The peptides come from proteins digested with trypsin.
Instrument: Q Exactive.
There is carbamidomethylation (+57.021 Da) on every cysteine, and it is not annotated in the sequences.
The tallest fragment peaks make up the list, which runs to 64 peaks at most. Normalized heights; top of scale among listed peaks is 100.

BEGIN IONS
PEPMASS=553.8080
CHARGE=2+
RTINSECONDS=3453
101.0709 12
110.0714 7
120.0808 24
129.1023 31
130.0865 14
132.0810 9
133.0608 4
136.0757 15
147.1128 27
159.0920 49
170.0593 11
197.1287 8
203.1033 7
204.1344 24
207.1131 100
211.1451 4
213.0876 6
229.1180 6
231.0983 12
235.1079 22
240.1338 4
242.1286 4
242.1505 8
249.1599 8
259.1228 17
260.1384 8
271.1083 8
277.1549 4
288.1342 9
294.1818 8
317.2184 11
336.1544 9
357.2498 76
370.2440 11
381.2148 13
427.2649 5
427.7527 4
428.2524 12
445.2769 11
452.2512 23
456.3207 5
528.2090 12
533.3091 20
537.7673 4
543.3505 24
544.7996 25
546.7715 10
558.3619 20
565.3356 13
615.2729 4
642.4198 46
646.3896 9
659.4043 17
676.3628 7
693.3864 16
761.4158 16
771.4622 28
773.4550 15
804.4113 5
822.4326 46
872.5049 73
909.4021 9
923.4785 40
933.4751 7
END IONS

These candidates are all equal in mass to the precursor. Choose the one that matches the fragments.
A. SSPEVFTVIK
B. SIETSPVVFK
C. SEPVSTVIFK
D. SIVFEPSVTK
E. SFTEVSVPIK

E = SFTEVSVPIK.

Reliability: confident
What each peak is:
imm. F	120.0808
y1-H2O	129.1023
y1-NH3	130.0865
y1	147.1128
int(VP)	197.1287
int(TE-CO)	203.1033
a2	207.1131
int(PI)	211.1451
int(TE-H2O)	213.0876
int(EV)	229.1180
int(TE)	231.0983
b2	235.1079
b3	336.1544
y3	357.2498
y8-H2O^2+	427.7527
y4	456.3207
y5	543.3505
parent-H2O^2+	544.7996
y6	642.4198
y7	771.4622
y8	872.5049
Probable second peptide in the scan: KQLYLDQNTLQIGK/3 at m/z 554.65, with y2 204.1344, y3 317.2184, b3 370.2440, y4 445.2769, b4 533.3091, y5 558.3619, b5 646.3896, y6 659.4043, b6 761.4158, y7 773.4550